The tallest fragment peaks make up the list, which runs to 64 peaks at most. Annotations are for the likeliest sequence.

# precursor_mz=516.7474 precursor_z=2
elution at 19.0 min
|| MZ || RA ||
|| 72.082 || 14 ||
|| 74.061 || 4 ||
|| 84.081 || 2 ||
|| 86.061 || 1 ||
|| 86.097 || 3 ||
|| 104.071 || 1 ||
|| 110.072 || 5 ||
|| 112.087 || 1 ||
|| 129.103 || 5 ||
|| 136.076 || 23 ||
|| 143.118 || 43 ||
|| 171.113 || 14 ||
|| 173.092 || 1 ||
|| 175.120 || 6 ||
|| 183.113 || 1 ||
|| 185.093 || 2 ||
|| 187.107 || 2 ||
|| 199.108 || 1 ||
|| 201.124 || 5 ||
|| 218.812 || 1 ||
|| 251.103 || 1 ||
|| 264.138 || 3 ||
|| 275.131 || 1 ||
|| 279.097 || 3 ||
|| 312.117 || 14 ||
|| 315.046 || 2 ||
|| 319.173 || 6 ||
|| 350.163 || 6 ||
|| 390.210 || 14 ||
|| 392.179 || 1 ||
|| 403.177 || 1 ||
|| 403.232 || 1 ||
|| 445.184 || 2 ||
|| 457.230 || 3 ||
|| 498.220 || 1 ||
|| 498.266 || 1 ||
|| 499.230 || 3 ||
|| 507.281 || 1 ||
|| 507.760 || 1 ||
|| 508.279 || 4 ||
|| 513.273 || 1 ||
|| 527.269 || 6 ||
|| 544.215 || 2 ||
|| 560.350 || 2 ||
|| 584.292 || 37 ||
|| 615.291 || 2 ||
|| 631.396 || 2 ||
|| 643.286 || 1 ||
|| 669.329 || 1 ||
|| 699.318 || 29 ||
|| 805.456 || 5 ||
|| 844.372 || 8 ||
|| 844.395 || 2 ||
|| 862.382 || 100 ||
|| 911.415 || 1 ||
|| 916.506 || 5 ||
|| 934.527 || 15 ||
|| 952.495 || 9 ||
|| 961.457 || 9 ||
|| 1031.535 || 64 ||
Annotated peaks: 175.120: y1, 319.173: y3, 390.210: y4, 527.269: y5, 264.138: y5^2+, 584.292: y6, 699.318: y7, 350.163: y7^2+, 862.382: y8, 961.457: y9, 171.113: b2, 643.286: b6, 844.372: y8-H2O, 143.118: a2, 615.291: a6, 251.103: internal YD-CO, 279.097: internal YD, 72.082: imm V, 110.072: imm H, 112.087: imm R-NH3, 136.076: imm Y
Best match: AVYDGHAGSR
Chance of being right: 0.99
Formula: C43H65N15O15; Precursor error: +1.7 ppm; Matched intensity: 65%; Protein's organism: Homo sapiens; Measured neutral mass: 1031.480 Da; Order taken from the database: G8-S9

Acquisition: Source organism: Homo sapiens. Recorded for this sample: extract: MHC class I immunoprecipitated peptides. These peptides were analyzed without prior protease digestion. Instrument = orbitrap.